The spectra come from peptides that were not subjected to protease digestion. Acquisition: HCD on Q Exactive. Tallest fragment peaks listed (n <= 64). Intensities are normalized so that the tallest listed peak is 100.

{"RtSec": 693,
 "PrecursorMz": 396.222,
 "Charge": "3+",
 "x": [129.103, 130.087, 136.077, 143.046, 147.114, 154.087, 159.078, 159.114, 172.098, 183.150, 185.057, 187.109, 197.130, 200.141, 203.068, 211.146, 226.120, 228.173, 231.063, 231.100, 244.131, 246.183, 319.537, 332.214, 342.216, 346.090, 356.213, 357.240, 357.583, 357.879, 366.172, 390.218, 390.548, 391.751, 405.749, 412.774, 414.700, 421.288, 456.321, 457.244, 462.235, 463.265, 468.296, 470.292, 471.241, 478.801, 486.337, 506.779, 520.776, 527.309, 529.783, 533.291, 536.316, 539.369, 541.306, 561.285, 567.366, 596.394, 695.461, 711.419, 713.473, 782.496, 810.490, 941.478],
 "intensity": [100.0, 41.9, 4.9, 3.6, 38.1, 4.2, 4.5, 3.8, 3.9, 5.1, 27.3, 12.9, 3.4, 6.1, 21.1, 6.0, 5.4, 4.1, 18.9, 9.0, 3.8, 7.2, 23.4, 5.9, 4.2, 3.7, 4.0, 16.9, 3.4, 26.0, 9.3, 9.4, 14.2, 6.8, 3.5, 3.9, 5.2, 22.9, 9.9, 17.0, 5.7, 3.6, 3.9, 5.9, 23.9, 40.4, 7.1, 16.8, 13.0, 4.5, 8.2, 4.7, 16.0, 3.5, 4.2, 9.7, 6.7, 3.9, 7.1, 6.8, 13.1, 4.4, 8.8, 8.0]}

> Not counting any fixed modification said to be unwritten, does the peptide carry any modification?
No, nothing to report.

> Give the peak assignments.
129.103 -> y1-H2O+, 130.087 -> y1-NH3+, 147.114 -> y1+, 183.150 -> int PL-CO, 203.068 -> a2+, 211.146 -> int PL, 228.173 -> y2-H2O+, 231.063 -> b2+, 244.131 -> int DK, 246.183 -> y2+, 319.537 -> y8+++, 346.090 -> b3+, 357.240 -> y6++, 357.879 -> y9+++, 366.172 -> b6++, 390.218 -> precursor-H2O+++, 390.548 -> precursor-NH3+++, 412.774 -> y7-NH3++, 414.700 -> b7++, 421.288 -> y7++, 456.321 -> y4+, 462.235 -> b8-H2O++, 468.296 -> int TRPL, 470.292 -> y8-NH3++, 471.241 -> b8++, 478.801 -> y8++, 520.776 -> b9++, 527.309 -> y9-H2O++, 536.316 -> y9++, 695.461 -> y6-H2O+, 713.473 -> y6+, 941.478 -> b8+

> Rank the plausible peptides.
DDDKTRPLVK
Confidence: confident